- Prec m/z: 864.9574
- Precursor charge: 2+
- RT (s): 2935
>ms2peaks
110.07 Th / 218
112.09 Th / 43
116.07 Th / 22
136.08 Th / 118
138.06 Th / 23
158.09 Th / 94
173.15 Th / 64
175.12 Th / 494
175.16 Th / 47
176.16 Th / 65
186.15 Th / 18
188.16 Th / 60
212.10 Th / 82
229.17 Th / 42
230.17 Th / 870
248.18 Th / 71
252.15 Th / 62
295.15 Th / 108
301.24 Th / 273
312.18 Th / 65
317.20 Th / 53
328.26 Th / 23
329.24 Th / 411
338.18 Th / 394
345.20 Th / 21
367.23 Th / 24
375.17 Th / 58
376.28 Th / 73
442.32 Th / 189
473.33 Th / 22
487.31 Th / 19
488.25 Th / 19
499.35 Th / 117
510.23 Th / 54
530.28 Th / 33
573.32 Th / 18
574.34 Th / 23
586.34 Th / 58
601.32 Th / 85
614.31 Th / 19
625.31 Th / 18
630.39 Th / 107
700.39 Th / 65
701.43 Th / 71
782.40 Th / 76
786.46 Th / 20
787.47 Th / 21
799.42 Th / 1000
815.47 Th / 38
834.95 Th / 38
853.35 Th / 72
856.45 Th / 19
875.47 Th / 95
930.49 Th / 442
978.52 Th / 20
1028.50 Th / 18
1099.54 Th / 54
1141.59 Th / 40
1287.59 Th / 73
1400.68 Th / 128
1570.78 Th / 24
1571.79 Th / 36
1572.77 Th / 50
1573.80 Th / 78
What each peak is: 175.12 -> y1+ +R | 312.18 -> y2+ +H | 799.42 -> y6+ | 1028.50 -> y8+ +ND | 1099.54 -> y9+ +A | 1287.59 -> y11+ +GM | 1400.68 -> y12+ +L | 329.24 -> b1+ +(+229.16)-V | 442.32 -> b2+ +L | 499.35 -> b3+ +G | 630.39 -> b4+ +M | 701.43 -> b5+ +A | 815.47 -> b6+ +N | 930.49 -> b7+ +D | 1141.59 -> b9+ +PN | 158.09 -> y1-NH3+ | 295.15 -> y2-NH3+ | 782.40 -> y6-NH3+ | 301.24 -> a1+ | 787.47 -> a6+ | 856.45 -> precursor-NH3++ | 212.10 -> int(PN) | 375.17 -> int(PNY) | 488.25 -> int(PNYL) | 625.31 -> int(PNYLH) | 110.07 -> imm H | 112.09 -> imm R-NH3 | 136.08 -> imm Y | 230.17 -> cleaved tag
Call: (+229.16)-VLGMANDPNYLHR (very strong)
Modifications: a TMT 6/10/11-plex tag on the N-terminus; Chemical formula: C73[13C]4H122N21[15N]O21S; Theoretical neutral mass: 1727.8980 Da; Matched intensity: 74%; Source protein: Protein phosphatase 2, regulatory subunit A, beta a (PPP2R1B, I3JFS5); Protein positions: 573-585; Taxon: Oreochromis niloticus; Observed mass: 1727.900 Da; Order not fixed by the main ion series: P8-N9, Y10-L11

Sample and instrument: The material is from Oreochromis niloticus niloticus. The sample: fraction: 5. Protease for the digest: trypsin. Instrument: Q Exactive; fragmentation: HCD.